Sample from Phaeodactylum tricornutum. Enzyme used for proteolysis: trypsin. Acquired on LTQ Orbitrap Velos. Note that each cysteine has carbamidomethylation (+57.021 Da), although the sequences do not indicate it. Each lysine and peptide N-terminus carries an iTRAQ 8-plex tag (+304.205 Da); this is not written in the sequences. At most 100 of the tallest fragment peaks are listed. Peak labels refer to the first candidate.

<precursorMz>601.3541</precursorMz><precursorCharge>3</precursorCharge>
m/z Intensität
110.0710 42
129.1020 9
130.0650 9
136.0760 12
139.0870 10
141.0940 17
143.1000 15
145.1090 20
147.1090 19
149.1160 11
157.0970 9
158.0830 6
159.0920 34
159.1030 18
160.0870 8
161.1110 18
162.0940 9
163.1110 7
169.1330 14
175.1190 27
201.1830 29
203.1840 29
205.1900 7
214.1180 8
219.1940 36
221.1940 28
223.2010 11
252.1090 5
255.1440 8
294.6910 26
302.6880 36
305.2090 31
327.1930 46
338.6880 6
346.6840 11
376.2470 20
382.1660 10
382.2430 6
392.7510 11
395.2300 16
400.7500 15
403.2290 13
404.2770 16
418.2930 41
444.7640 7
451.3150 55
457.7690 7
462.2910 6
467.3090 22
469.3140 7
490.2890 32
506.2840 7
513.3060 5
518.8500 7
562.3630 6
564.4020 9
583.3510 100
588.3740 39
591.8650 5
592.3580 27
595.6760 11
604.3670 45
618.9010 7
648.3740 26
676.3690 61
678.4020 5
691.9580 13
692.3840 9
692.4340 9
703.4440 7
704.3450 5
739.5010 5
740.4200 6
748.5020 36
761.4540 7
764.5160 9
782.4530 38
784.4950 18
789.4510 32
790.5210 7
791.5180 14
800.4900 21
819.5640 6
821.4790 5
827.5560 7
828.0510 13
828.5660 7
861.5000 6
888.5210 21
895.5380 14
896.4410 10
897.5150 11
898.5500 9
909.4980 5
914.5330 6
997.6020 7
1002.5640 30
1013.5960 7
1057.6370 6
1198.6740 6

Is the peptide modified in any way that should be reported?
Yes, this peptide carries oxidation on H9.

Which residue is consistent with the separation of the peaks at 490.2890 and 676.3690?
Gap 186.0800: tryptophan (W), residue mass 186.0793.

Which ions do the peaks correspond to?
  451.32 y1 +K
  604.37 y2 +H[Oxidation]
  302.69 y2(2+)
  703.44 y3 +V
  800.49 y4 +P
  400.75 y4(2+)
  914.53 y5 +N
  457.77 y5(2+)
  1013.60 y6 +V
  376.25 b1 +A
  490.29 b2 +N
  676.37 b3 +W
  789.45 b4 +I
  888.52 b5 +V
  1002.56 b6 +N
  1198.67 b8 +PV
  897.52 y5-17
  462.29 a2
  648.37 a3
  761.45 a4
  595.68 precursor-17(3+)
  110.07 immonium H
  159.09 immonium W
  305.21 tag ion

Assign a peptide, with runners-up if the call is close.
ANWIVNPVH[Oxidation]K
Confidence: fairly confident, 85%
Also possible: ANWIVNP[Oxidation]VHK (doubtful, 5%)
Same sequence; the site is what is uncertain.